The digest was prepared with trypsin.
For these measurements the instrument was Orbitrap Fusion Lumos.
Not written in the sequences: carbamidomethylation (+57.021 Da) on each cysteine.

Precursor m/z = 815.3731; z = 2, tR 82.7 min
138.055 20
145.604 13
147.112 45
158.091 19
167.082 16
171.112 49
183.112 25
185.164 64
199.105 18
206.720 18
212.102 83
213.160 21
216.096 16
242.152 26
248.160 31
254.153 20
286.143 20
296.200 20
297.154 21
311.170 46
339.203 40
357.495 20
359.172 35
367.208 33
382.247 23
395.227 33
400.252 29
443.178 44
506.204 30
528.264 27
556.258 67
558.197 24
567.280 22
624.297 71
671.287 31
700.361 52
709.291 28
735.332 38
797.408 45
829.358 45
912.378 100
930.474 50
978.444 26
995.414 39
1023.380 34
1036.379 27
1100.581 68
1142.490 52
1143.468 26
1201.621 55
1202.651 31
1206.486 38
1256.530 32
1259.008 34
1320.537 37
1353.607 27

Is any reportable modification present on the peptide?
The answer is yes: oxidation on M6.

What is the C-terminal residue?
K = lysine.

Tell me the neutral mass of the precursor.
Neutral mass = 2 × (m/z − 1.00728) = 1628.732 Da.

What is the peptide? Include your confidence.
- VIPNFM(ox)CQGGDFTK (secure)

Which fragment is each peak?
147.112 is y1, 185.164 is a2, 213.160 is b2, 248.160 is y2, 359.172 is int PNF, 395.227 is y3, 506.204 is int PNFM(ox), 567.280 is y5, 624.297 is y6, 700.361 is b6-H2O, 709.291 is y12^2, 735.332 is y7-NH3, 912.378 is y8, 1142.490 is y10-CH4SO, 1206.486 is y10, 1256.530 is y11-CH4SO, 1320.537 is y11

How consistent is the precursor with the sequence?
The error is -0.6 ppm relative to the theoretical m/z of 815.3736.